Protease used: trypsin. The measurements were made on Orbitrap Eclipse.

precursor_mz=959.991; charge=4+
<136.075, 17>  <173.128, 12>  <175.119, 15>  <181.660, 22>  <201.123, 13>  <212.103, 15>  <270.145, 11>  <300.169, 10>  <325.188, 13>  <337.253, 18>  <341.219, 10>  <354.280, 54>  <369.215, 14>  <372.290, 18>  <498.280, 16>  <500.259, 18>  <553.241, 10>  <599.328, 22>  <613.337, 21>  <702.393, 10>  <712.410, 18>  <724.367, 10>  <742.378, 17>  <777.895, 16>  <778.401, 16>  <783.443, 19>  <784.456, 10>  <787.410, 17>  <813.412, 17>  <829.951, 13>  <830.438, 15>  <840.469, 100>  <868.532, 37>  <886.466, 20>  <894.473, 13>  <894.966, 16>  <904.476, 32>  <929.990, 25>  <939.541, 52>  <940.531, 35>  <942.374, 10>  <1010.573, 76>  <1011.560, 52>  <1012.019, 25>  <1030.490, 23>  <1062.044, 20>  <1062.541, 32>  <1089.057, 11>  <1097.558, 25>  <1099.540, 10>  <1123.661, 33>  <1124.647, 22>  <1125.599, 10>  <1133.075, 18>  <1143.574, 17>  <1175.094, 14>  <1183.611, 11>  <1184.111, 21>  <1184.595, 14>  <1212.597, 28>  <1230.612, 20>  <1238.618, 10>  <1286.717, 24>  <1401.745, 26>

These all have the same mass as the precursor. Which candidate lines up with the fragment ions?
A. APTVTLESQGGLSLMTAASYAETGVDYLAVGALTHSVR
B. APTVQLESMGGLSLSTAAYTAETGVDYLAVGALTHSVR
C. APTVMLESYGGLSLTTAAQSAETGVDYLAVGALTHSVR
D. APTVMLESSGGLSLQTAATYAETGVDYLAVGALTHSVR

Pick D, APTVMLESSGGLSLQTAATYAETGVDYLAVGALTHSVR. Matched b and y ion counts: 17 for A, 22 for B, 20 for C and 27 for D.

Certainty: very strong
Identified fragments: 136.075: imm(Y) | 173.128: TV-CO internal | 175.119: y1+ | 201.123: TV internal | 270.145: b3+ | 300.169: y5++ | 341.219: a4+ | 369.215: b4+ | 498.280: y4+ | 500.259: b5+ | 599.328: y5+ | 613.337: b6+ | 712.410: y6+ | 724.367: b7-H2O+ | 742.378: b7+ | 783.443: y7+ | 829.951: y16++ | 840.469: y8+ | 894.473: y17++ | 929.990: y18++ | 939.541: y9+ | 1010.573: y10+ | 1030.490: b11+ | 1062.044: y20++ | 1062.541: y20++ isotope | 1089.057: y21-NH3++ | 1097.558: y21++ | 1123.661: y11+ | 1133.075: y22++ | 1143.574: b12+ | 1175.094: y23-NH3++ | 1183.611: y23++ | 1184.111: y23++ isotope | 1212.597: b13-H2O+ | 1230.612: b13+ | 1238.618: y24-H2O++ | 1286.717: y12+ | 1401.745: y13+